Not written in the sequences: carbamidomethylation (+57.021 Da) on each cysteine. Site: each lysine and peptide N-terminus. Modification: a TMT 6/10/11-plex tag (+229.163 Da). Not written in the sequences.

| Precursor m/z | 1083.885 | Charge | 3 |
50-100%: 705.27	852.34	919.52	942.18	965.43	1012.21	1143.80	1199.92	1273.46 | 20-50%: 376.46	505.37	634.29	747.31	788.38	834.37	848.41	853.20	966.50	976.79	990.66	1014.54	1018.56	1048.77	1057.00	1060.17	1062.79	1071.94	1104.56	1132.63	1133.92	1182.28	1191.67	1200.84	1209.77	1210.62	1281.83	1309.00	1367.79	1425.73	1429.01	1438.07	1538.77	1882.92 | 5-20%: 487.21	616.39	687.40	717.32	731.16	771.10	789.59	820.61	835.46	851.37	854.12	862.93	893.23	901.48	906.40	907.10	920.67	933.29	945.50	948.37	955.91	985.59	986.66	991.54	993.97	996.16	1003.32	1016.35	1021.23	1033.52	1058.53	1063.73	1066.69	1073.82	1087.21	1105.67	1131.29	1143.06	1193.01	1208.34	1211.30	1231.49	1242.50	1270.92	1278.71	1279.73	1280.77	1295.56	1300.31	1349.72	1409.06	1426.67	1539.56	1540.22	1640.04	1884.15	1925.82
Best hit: PYGTVTAANSSFLTDGASAMLIM(+15.99)AEEK
Confidence: fairly confident, 90%
Could also be: YPGTVTAANSSFLTDGASAMLIM(+15.99)AEEK, doubtful, 10%
Mods: oxidation on M23
Molecular formula: C136[13C]8H231N31[15N]2O47S2
Intensity explained: 58%
Cleavages seen: 20 of 26
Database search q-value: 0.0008
Protein: Trifunctional enzyme subunit beta, mitochondrial (HADHB, P55084)
Species: Homo sapiens
Observed mass: 3248.633 Da
Residues whose order the peaks leave open: P1-V5, D15-G16, M20-L21
Fragment ions, taking the likeliest candidate: 1012.21 b(19)-H2O(2+), 1199.92 b(22)(2+), 942.18 b(17)(2+), 1273.46 b(23)(2+), 705.27 y(4), 965.43 y(6), 852.34 y(5), 919.52 b(7), 990.66 b(8), 1425.73 b(12), 747.31 b(5), 1209.77 y(8), 1438.07 b(26)(2+), 1191.67 b(10), 1882.92 b(17), 1538.77 b(13), 853.20 y(5)+i, 848.41 b(6), 505.37 y(2), 1367.79 y(10), 1210.62 y(8)+i, 1309.00 b(24)(2+), 634.29 y(3), 966.50 y(6)+i, 834.37 y(5)-H2O, 1104.56 b(9), 986.66 y(16)(2+), 1021.23 b(19)(2+) or y(17)-H2O(2+), 1143.06 b(21)(2+), 985.59 b(18)(2+), 820.61 b(14)(2+), 1278.71 b(11), 920.67 b(7)+i, 1426.67 b(12)+i, 687.40 y(4)-H2O, 1349.72 y(10)-H2O, 901.48 b(7)-H2O, 991.54 b(8)+i, 616.39 y(3)-H2O, 1105.67 b(9)+i, 1073.82 y(18)(2+), 906.40 b(16)(2+)

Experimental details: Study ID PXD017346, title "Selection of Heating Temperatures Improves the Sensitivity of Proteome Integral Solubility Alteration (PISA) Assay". Derived from Homo sapiens. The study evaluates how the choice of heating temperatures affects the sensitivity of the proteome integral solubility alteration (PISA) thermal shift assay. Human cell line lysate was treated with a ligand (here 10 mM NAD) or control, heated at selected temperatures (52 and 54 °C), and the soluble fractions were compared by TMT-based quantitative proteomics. Sample conditions: material: cell line lysate. Proteins were digested with trypsin. For these measurements the instrument was Orbitrap Fusion and fragmentation was done by CID. Fragment m/z values are accurate only to about 0.5.